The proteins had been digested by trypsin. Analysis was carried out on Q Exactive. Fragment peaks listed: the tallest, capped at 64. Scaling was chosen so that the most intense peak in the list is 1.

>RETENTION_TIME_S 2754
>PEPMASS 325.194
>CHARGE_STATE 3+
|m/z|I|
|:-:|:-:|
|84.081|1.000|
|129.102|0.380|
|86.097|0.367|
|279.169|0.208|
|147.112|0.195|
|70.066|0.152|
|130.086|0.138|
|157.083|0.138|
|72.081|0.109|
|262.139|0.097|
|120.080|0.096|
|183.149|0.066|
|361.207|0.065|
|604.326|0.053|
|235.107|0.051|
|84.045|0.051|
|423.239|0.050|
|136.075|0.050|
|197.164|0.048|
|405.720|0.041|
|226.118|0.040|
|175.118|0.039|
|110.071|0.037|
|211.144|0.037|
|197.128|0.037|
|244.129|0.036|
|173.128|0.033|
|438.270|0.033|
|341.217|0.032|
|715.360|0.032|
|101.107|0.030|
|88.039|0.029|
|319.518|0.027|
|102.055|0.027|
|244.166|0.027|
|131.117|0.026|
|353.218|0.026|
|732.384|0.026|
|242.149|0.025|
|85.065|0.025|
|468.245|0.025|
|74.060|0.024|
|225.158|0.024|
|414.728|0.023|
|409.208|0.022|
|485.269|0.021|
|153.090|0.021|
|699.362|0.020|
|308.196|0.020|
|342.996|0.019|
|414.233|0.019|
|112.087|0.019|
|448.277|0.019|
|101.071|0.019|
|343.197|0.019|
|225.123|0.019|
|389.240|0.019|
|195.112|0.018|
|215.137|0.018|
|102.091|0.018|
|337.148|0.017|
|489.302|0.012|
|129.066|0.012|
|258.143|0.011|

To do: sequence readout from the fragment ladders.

The precursor's neutral mass is 972.560 Da, given m/z 325.194 and charge 3+.

Beginning at water plus a proton (19.018), read the y ions from the C-terminus:
y1 147.112: +128.094 = K
y2 262.139: +115.027 = D
y3 361.207: +99.068 = V
y4 489.302: +128.095 = K
y5 604.326: +115.024 = D
y6 732.384: +128.058 = Q
Mass difference, last y ion to MH+: 241.18 = a gap that could be K + L/I

That gives {241.18}QDKVDK; these steps do not settle the rest.

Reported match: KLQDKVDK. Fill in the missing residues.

KL weighs 241.179, for the gap of 241.18.
Whole peptide: calculated 972.560 Da, measured 972.560.

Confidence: near certain, 99%
Matched peaks: 72.081: V immonium, 74.060: y1^2+, 84.045: Q-NH3 immonium, 84.081: K-NH3 immonium, 86.097: L/I immonium, 88.039: D immonium, 101.071: Q immonium, 101.107: a1, 129.102: y1-H2O, 130.086: y1-NH3, 147.112: y1, 225.158: b2-NH3, 244.129: y2-H2O, 262.139: y2, 319.518: precursor-NH3^3+, 343.197: y3-H2O, 353.218: b3-NH3, 361.207: y3, 405.720: b7-NH3^2+, 414.233: b7^2+, 414.728: y7-NH3^2+, 423.239: y7^2+, 468.245: b4-NH3, 485.269: b4, 489.302: y4, 604.326: y5, 715.360: y6-NH3, 732.384: y6